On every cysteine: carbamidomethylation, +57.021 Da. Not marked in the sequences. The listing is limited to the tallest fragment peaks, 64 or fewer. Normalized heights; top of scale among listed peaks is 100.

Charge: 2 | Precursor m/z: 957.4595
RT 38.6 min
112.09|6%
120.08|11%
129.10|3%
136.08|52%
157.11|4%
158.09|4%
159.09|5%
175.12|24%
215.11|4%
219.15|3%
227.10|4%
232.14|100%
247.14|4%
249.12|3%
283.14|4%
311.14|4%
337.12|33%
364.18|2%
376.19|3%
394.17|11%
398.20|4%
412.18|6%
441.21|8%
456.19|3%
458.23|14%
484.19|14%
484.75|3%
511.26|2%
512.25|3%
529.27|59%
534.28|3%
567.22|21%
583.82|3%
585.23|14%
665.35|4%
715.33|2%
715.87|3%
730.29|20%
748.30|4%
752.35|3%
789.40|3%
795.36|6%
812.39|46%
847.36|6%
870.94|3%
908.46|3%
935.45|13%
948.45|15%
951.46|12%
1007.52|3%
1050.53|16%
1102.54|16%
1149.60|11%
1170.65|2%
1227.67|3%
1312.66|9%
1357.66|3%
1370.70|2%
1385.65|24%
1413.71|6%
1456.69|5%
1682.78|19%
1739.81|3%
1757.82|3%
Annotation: 112.09 is R-17 immonium; 120.08 is F immonium; 136.08 is Y immonium; 157.11 is y1-18; 158.09 is y1-17; 175.12 is y1; 215.11 is y2-17; 227.10 is internal PE; 232.14 is y2; 249.12 is internal FT; 283.14 is internal YF-28; 311.14 is internal YF; 337.12 is b2; 364.18 is internal TYV; 394.17 is internal YFT-18; 412.18 is internal YFT; 441.21 is y4-17; 456.19 is a3; 458.23 is y4; 484.19 is b3; 484.75 is y9^2; 511.26 is y5-18; 512.25 is y5-17; 529.27 is y5; 534.28 is y10^2; 567.22 is b4-18; 583.82 is y11^2; 585.23 is b4; 665.35 is y12^2; 715.33 is y7; 715.87 is y13^2; 730.29 is b5-18; 748.30 is b5; 789.40 is y14^2; 795.36 is y8-17; 812.39 is y8; 870.94 is y15^2; 948.45 is prec-18^2; 951.46 is y9-17; 1050.53 is y10-17; 1102.54 is b8; 1149.60 is y11-17; 1312.66 is y12-17; 1357.66 is a11; 1385.65 is b11; 1413.71 is y13-17; 1456.69 is b12; 1682.78 is b14; 1739.81 is b15
Sequences that fit:
1. [Acetyl]-MYFTYVVRPGEAPEGR, probability 0.99
Mods: acetylation on the N-terminus
Formula: C87H128N22O25S
Theoretical neutral mass: 1912.9142 Da
Error: -5.1 ppm
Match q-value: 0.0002
Neutral mass: 1912.904 Da
Stretches of unproven order: G10-E11, P13-E14

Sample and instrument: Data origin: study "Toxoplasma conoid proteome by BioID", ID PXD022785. Species: Toxoplasma gondii RH. Sample conditions: strain: RH Δku80 TATi; material: tachyzoites; treatment: biotin; dose: 150 µM; time: 24 h; medium: ED1 medium in human foreskin fibroblasts; extract: streptavidin pulldown. The proteins had been digested by trypsin. Spectra from Q Exactive.